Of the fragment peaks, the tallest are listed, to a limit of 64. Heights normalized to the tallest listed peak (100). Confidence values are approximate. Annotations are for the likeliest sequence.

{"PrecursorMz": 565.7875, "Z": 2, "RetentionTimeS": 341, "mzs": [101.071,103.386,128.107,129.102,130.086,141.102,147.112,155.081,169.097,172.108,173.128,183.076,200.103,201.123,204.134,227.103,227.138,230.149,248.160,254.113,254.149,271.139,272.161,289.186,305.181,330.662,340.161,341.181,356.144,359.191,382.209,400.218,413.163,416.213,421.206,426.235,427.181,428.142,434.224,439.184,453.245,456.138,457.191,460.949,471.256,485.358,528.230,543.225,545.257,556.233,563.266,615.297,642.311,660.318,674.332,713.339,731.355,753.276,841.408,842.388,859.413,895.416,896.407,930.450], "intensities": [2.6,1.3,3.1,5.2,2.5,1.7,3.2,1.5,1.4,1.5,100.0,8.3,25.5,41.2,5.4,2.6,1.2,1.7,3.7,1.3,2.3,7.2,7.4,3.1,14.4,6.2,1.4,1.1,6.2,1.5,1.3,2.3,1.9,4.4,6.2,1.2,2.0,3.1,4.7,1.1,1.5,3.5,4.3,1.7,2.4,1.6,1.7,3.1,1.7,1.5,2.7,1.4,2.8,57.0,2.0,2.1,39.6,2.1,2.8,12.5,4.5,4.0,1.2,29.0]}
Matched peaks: 147.112 y1 +K; 248.160 y2 +T; 434.224 y3 +E(cam); 563.266 y4 +E; 660.318 y5 +P; 330.662 y5^2; 731.355 y6 +A; 859.413 y7 +Q; 930.450 y8 +A; 201.123 b2 +SI; 272.161 b3 +A; 400.218 b4 +Q; 471.256 b5 +A; 129.102 y1-H2O; 130.086 y1-NH3; 230.149 y2-H2O; 416.213 y3-H2O; 545.257 y4-H2O; 642.311 y5-H2O; 713.339 y6-H2O; 841.408 y7-H2O; 842.388 y7-NH3; 421.206 y7-H2O^2; 254.149 b3-H2O; 382.209 b4-H2O; 453.245 b5-H2O; 173.128 a2; 141.102 int(AP-CO); 169.097 int(AP); 172.108 int(AQ-CO); 200.103 int(AQ); 227.103 int(PE); 271.139 int(AQA); 413.163 int(PEE(cam)); 101.071 imm Q
Best hit: SIAQAPEE(cam)TK
ID confidence: 0.70
Other candidates: none
Precursor neutral mass: 1129.560 Da

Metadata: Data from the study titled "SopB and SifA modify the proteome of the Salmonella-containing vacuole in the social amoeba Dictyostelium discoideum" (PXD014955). Species in the dataset: Dictyostelium discoideum and Salmonella enterica subsp. enterica serovar Typhimurium str. 14028S. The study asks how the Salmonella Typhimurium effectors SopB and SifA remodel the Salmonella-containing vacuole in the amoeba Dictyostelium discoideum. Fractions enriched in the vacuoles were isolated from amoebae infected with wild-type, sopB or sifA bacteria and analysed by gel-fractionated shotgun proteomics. Vacuole-enriched fractions run on NuPAGE 4-12% gel, each lane cut into 10 slices, reduced, alkylated, in-gel trypsin digestion, C18 desalting; nano-LC (EASY-nLC 1000, 15 cm C18, 30 min gradient) on Q Exactive Plus, DDA top-10 HCD. Sample conditions: fraction: gel slice 3. Peptides were produced with trypsin as the protease. Which fragmentation method? HCD.